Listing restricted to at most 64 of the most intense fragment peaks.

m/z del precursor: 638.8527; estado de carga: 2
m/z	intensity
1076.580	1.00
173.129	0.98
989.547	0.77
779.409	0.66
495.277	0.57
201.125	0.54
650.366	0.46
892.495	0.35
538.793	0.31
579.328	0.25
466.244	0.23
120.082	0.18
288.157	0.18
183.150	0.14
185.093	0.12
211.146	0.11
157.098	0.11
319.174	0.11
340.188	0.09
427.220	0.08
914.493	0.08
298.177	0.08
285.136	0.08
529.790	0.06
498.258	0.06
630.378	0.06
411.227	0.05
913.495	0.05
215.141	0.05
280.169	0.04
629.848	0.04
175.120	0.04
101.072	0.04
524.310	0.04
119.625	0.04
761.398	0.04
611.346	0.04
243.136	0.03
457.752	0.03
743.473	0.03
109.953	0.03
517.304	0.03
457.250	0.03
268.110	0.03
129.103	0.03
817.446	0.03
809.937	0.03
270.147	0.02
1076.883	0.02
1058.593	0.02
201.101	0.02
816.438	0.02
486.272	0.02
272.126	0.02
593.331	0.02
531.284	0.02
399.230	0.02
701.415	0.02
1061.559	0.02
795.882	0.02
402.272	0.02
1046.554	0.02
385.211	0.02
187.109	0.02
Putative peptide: TVSPLEALFGSR
Estimated probability: 0.99
Modifications: none; Elemental formula: C57H93N15O18; Calculated mass: 1275.6823 Da; Mass error: +6.7 ppm; Share of listed intensity explained: 89%; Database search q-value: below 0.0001; Source protein: Clp protease ClpC (C3Y92_06035, A0A4P6HI48); Residues: 45-56; Observed mass: 1275.691 Da
Annotation: 120.08 = imm F, 157.10 = internal-SP-CO, 173.13 = a_2, 175.12 = y_1, 183.15 = internal-PL-CO, 185.09 = internal-SP, 187.11 = internal-VS, 201.13 = b_2, 211.15 = internal-PL, 215.14 = internal-LE-CO, 243.14 = internal-LE, 270.15 = b_3-H2O, 280.17 = internal-SPL-H2O, 288.16 = b_3, 298.18 = internal-SPL, 319.17 = y_3, 340.19 = internal-PLE, 385.21 = b_4, 411.23 = internal-PLEA, 427.22 = internal-SPLE, 466.24 = y_4, 486.27 = y_9-H2O 2+, 495.28 = y_9 2+, 524.31 = internal-PLEAL, 529.79 = y_10-H2O 2+, 538.79 = y_10 2+, 579.33 = y_5, 629.85 = precursor-H2O 2+, 650.37 = y_6, 761.40 = y_7-H2O, 779.41 = y_7, 892.50 = y_8, 989.55 = y_9, 1076.58 = y_10

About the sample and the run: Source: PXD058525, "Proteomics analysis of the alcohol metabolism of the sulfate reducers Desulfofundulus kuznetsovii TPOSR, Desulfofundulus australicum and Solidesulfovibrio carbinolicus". The digest was prepared with trypsin. The fragmentation method was HCD, and the measurements were made on Orbitrap Exploris 480.